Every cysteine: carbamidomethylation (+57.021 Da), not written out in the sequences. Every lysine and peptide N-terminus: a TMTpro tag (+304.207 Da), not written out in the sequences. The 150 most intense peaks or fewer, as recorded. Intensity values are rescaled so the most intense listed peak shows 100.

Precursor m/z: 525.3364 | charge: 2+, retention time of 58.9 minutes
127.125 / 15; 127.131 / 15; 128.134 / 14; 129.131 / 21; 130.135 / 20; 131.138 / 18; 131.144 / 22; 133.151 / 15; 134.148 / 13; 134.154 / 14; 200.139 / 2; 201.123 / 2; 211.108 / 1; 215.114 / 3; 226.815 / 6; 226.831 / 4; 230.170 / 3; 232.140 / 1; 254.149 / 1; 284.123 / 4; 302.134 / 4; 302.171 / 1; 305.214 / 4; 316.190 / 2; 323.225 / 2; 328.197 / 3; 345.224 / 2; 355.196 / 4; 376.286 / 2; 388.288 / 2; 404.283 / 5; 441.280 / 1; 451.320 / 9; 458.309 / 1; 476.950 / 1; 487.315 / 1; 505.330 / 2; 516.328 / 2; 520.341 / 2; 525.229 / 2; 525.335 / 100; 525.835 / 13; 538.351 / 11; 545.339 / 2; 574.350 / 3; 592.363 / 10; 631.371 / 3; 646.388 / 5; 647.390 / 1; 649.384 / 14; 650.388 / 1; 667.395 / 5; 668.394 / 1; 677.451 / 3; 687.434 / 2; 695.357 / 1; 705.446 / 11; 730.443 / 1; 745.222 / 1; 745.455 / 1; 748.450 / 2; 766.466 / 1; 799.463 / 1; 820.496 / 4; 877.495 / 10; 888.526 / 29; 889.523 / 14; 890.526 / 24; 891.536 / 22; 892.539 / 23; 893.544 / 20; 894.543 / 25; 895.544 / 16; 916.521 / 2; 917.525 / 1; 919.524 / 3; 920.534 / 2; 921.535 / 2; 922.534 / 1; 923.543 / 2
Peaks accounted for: y2 232.14; y3 345.22; y4 458.31; y5 545.34; y6 646.39; b1 404.28; b2 505.33; b3 592.36; b4 705.45; y2-NH3 215.11; y3-NH3 328.20; y4-NH3 441.28; b2-H2O 487.32; b3-H2O 574.35; b4-H2O 687.43; a1 376.29; a4 677.45; parent-H2O^2 516.33; parent^2 525.34; internal-TSI 302.17; intact tag 305.21; reporter ion 127.13; reporter ion 127.13; reporter ion 128.13; reporter ion 129.13; reporter ion 130.14; reporter ion 131.14; reporter ion 131.14; reporter ion 133.15; reporter ion 134.15; reporter ion 134.15; parent^2 M+1 525.84; y6 M+1 647.39
Possible sequences:
1. VTSIIGR (near certain, 99%)
Molecular formula: C40[13C]7H85N11[15N]2O13; Calculated monoisotopic mass: 1048.6565 Da; Precursor mass error: +1.6 ppm; Matched intensity: 54%; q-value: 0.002; Taxon: Bdellovibrio bacteriovorus; Neutral mass: 1048.658 Da; Order not shown by the fragments: G6-R7

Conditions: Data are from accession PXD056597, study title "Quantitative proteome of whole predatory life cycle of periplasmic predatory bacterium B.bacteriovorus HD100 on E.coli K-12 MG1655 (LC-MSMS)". The sample analysed here came from Bdellovibrio bacteriovorus HD100. Experimental condition: strain: HD100 and K-12 MG1655; material: cell pellet; genotype: wild type; medium: Ca/HEPES buffer. The peptides come from proteins digested with trypsin. Instrument | Orbitrap Fusion Lumos.